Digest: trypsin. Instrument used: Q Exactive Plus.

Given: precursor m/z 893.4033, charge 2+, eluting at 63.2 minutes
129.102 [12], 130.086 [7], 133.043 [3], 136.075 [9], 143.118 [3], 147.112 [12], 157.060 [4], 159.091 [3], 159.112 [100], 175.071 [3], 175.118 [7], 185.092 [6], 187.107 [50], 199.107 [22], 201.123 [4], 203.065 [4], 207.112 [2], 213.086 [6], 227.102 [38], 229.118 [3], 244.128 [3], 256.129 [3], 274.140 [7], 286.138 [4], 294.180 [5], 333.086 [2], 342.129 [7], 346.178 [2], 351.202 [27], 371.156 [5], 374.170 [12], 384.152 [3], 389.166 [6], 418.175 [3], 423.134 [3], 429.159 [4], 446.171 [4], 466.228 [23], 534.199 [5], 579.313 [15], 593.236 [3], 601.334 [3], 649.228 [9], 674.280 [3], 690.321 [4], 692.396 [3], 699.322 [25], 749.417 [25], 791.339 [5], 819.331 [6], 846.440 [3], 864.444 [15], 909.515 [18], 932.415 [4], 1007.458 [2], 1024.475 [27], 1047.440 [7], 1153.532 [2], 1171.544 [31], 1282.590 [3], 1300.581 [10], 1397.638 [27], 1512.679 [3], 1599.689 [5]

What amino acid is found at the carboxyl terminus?
Lysine, i.e. K.

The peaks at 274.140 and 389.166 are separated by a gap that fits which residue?
Gap: 115.026 | Match: aspartate (D) | Residue mass: 115.027

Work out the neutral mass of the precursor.
1784.792 Da, the result of (m/z minus 1.00728) times 2.

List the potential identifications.
SVSDPEFC(cam)DGLIDGFK
Estimated confidence: confident

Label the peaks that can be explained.
147.112 y1, 294.180 y2, 351.202 y3, 466.228 y4, 579.313 y5, 692.396 y6, 749.417 y7, 864.444 y8, 1024.475 y9, 1171.544 y10, 1300.581 y11, 1397.638 y12, 699.322 y12++, 1599.689 y14, 187.107 b2, 274.140 b3, 389.166 b4, 129.102 y1-H2O, 130.086 y1-NH3, 846.440 y8-H2O, 1153.532 y10-H2O, 690.321 y12-H2O++, 791.339 y14-H2O++, 256.129 b3-H2O, 371.156 b4-H2O, 159.112 a2, 175.071 SD-CO internal, 185.092 DP-CO internal, 199.107 PE-CO internal, 201.123 ID-CO internal, 203.065 SD internal, 213.086 DP internal, 227.102 PE internal, 229.118 ID internal, 286.138 DGL internal, 333.086 C(cam)DG internal, 342.129 DPE internal, 374.170 PEF internal, 423.134 FC(cam)D internal, 429.159 SDPE internal, 446.171 C(cam)DGL internal, 534.199 PEFC(cam) internal, 649.228 PEFC(cam)D internal, 133.043 imm. C(cam)

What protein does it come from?
Mitochondrial phosphate carrier protein (PTTT1_LOCUS47326, A0A8J9SF90), residues 92 to 107.

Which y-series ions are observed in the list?
y1, y2, y3, y4, y5, y6, y7, y8, y9, y10, y11, y12 and y14.

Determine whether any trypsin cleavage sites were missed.
There are none.